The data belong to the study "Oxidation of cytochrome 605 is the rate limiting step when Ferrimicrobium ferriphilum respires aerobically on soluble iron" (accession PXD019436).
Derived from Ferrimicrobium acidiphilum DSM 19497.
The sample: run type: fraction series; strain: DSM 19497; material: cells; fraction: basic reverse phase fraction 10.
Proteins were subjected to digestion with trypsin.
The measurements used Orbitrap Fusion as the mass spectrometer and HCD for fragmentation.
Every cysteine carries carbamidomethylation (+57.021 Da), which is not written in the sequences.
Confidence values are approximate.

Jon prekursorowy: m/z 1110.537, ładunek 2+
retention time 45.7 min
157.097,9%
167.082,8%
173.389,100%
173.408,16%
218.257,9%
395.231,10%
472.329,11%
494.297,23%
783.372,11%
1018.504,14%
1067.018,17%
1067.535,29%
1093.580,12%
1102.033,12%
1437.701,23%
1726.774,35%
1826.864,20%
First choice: SPPLVCESEQFDEMVAILR
Estimated confidence: 0.90
Other candidates: -
Mods: only the fixed ones | Formula: C96H154N24O32S2 | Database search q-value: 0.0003 | From protein: L-lysine--8-amino-7-oxononanoate transaminase (bioK1, A0A0D8FYE0) | Protein positions: 425-443 | Neutral mass: 2219.059 Da
Matched peaks:
m/z 157.10: a2
m/z 167.08: b2-18
m/z 395.23: b4
m/z 472.33: y4
m/z 494.30: b5
m/z 783.37: b7
m/z 1018.50: y17^2
m/z 1067.02: y18^2
m/z 1093.58: y9
m/z 1102.03: p-17^2
m/z 1437.70: y12
m/z 1726.77: y14